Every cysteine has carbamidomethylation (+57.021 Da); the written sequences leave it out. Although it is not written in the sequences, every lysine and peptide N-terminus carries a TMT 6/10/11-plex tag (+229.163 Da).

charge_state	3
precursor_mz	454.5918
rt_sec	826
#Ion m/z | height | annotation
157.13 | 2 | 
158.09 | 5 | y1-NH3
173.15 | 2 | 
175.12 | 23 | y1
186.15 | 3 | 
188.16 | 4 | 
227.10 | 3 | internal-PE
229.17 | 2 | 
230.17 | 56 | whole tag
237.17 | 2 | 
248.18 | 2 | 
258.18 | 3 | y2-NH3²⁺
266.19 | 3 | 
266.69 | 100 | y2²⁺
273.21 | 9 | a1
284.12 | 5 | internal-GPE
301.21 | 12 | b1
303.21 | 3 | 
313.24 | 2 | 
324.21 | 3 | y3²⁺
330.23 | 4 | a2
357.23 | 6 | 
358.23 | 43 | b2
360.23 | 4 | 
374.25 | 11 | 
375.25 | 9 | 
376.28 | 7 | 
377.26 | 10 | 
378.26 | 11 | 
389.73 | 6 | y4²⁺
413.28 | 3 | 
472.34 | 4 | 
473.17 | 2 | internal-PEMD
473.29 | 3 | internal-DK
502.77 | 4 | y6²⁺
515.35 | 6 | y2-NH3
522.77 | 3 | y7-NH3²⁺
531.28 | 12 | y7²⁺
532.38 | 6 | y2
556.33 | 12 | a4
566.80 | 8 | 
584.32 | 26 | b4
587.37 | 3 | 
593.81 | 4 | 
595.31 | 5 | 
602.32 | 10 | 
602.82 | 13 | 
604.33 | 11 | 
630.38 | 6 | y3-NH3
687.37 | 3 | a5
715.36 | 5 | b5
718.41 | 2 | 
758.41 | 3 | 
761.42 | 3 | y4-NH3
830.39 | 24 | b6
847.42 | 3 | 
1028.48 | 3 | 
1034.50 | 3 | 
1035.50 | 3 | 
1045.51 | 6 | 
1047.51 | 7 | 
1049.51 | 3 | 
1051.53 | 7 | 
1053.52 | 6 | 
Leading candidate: AGPEMDKR - confident
Mods: only the fixed ones
Elemental formula: C52[13C]8H102N14[15N]2O17S
Precursor error: -0.2 ppm
Bond coverage: 6 of 7
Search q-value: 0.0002
Protein: CCR4-NOT transcription complex, subunit 1 (Cnot1, G3V7M0)
Precursor neutral mass: 1360.754 Da
Residues the ladder does not order: P3-E4

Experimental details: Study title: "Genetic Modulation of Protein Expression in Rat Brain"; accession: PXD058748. The sample under study is from Rattus norvegicus. The sample: material: whole brain. Proteolysis: trypsin. Acquired on Orbitrap Fusion with HCD.